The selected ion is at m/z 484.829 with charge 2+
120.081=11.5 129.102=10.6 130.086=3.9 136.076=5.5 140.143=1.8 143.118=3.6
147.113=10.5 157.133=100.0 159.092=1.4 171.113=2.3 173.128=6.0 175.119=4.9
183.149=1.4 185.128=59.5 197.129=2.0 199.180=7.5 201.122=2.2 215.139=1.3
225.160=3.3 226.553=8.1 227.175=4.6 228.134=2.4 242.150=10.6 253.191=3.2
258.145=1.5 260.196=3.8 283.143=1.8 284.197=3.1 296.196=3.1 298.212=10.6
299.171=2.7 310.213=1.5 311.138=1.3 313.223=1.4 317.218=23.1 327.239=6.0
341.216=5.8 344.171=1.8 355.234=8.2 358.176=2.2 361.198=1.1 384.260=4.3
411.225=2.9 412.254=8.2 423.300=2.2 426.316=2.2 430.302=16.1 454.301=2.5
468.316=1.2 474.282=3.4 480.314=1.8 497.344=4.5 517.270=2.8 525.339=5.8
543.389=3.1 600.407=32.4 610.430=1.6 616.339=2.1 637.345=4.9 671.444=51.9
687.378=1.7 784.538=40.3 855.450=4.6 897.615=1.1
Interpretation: ALLAGIIGLK
Assignment confidence: very high, 99%
PTMs: none
Theoretical neutral mass: 967.6430 Da
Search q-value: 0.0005
Protein match: L-serine dehydratase (Ferpe_1853, H9UEG0)
Protein positions: 59-68
Residues the ladder does not order: none
Annotation:
120.081=11.5[none] 129.102=10.6[y1-H2O] 130.086=3.9[y1-NH3] 136.076=5.5[none] 140.143=1.8[none] 143.118=3.6[int GI-CO]
147.113=10.5[y1] 157.133=100.0[a2] 159.092=1.4[none] 171.113=2.3[int GI] 173.128=6.0[none] 175.119=4.9[none]
183.149=1.4[none] 185.128=59.5[b2] 197.129=2.0[none] 199.180=7.5[int LL-CO] 201.122=2.2[none] 215.139=1.3[none]
225.160=3.3[none] 226.553=8.1[none] 227.175=4.6[int LL] 228.134=2.4[none] 242.150=10.6[int LAG] 253.191=3.2[none]
258.145=1.5[none] 260.196=3.8[y2] 283.143=1.8[none] 284.197=3.1[int GII] 296.196=3.1[none] 298.212=10.6[b3]
299.171=2.7[none] 310.213=1.5[none] 311.138=1.3[none] 313.223=1.4[none] 317.218=23.1[y3] 327.239=6.0[none]
341.216=5.8[int GIIG] 344.171=1.8[none] 355.234=8.2[int LLAG] 358.176=2.2[none] 361.198=1.1[none] 384.260=4.3[none]
411.225=2.9[none] 412.254=8.2[none] 423.300=2.2[none] 426.316=2.2[none] 430.302=16.1[y4] 454.301=2.5[none]
468.316=1.2[none] 474.282=3.4[none] 480.314=1.8[none] 497.344=4.5[none] 517.270=2.8[none] 525.339=5.8[none]
543.389=3.1[y5] 600.407=32.4[y6] 610.430=1.6[none] 616.339=2.1[none] 637.345=4.9[none] 671.444=51.9[y7]
687.378=1.7[none] 784.538=40.3[none] 855.450=4.6[none] 897.615=1.1[y9]

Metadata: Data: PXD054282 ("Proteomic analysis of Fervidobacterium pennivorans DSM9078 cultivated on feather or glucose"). This one is from Fervidobacterium pennivorans DSM 9078. Recorded for this sample: strain: DSM 9078; genome: CP003260. Digestion enzyme: trypsin. Mass spectrometer: Orbitrap Exploris 480.